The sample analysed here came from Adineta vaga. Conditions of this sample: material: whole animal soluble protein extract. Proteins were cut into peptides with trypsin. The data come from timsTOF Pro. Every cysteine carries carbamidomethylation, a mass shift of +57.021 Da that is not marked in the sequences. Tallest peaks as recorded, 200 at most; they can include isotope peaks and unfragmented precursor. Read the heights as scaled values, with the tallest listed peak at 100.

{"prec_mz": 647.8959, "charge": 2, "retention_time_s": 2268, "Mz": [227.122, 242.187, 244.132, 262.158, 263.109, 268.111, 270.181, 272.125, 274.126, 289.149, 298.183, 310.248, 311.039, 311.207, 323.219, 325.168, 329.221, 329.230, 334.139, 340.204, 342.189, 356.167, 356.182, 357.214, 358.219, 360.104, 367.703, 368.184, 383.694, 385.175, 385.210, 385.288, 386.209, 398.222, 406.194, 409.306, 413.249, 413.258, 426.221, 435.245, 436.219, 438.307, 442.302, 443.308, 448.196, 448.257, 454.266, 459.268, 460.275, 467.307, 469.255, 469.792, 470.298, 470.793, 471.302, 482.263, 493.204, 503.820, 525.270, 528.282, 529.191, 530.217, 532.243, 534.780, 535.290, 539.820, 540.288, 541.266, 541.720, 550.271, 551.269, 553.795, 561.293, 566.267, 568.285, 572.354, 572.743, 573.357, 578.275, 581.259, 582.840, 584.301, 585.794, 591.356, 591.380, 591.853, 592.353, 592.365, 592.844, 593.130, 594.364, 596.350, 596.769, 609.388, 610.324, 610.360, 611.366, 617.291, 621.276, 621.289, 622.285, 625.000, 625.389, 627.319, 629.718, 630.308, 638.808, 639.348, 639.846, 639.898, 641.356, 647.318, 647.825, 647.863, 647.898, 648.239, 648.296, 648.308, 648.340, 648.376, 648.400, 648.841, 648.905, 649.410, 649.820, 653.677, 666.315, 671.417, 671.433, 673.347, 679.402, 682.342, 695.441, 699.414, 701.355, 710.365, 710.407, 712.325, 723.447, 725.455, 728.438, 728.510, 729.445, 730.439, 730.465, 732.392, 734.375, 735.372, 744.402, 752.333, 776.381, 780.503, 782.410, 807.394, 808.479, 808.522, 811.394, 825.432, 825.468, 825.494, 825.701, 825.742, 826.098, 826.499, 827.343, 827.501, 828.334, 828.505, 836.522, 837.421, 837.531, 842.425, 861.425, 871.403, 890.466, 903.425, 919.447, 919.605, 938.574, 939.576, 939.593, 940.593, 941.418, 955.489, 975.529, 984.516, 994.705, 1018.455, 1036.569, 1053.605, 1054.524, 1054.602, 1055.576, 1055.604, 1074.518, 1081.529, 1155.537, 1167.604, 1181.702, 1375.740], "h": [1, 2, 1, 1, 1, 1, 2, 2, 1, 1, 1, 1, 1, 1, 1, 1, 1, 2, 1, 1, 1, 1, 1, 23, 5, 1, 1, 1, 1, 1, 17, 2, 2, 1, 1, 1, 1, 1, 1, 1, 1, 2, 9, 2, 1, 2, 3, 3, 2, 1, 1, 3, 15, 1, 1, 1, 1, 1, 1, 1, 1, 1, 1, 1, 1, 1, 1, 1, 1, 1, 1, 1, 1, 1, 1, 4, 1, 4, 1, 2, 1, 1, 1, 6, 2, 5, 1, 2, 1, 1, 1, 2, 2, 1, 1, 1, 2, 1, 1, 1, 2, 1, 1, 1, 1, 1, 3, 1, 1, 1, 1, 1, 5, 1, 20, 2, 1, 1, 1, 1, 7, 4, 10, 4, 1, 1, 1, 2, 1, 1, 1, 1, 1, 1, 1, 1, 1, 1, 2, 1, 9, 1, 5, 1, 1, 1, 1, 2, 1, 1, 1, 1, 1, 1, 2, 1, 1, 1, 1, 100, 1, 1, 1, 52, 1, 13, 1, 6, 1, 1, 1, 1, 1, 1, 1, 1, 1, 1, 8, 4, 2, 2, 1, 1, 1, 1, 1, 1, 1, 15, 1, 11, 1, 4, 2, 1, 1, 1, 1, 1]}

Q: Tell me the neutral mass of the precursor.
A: 1293.777 Da, which is the difference m/z − 1.00728 multiplied by 2.

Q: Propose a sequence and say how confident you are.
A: IKDIPGVIVQGR (confidence 0.99)

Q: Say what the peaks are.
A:
459.268	y(4)
572.354	y(5)
671.417	y(6)
728.438	y(7)
825.494	y(8)
413.249	y(8)²⁺
938.574	y(9)
469.792	y(9)²⁺
1053.605	y(10)
1181.702	y(11)
591.356	y(11)²⁺
242.187	b(2)
357.214	b(3)
470.298	b(4)
723.447	b(7)
836.522	b(8)
342.189	y(3)-H2O
808.479	y(8)-NH3
1036.569	y(10)-NH3
582.840	y(11)-NH3²⁺
329.221	a(3)
442.302	a(4)
695.441	a(7)
647.898	prec²⁺
270.181	internal GVI
454.266	internal KDIP
594.364	internal PGVIVQ
358.219	b(3) iso1
443.308	a(4) iso1
460.275	y(4) iso1
471.302	b(4) iso1
591.853	y(11)²⁺ iso1
592.353	y(11)²⁺ iso2
729.445	y(7) iso1
837.531	b(8) iso1
939.576	y(9) iso1
1054.602	y(10) iso1
1055.604	y(10) iso2

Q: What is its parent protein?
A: Proline iminopeptidase (BJG266_LOCUS29771, A0A815W823, Adineta steineri), residues 267 to 278 (not unique: other genes encoding it, 24).

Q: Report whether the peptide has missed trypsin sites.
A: It contains 1, located after K2.

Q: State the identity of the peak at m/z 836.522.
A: The ion at m/z 836.522 is b(8), corresponding to the first 8 residues (IKDIPGVI), charge 1+.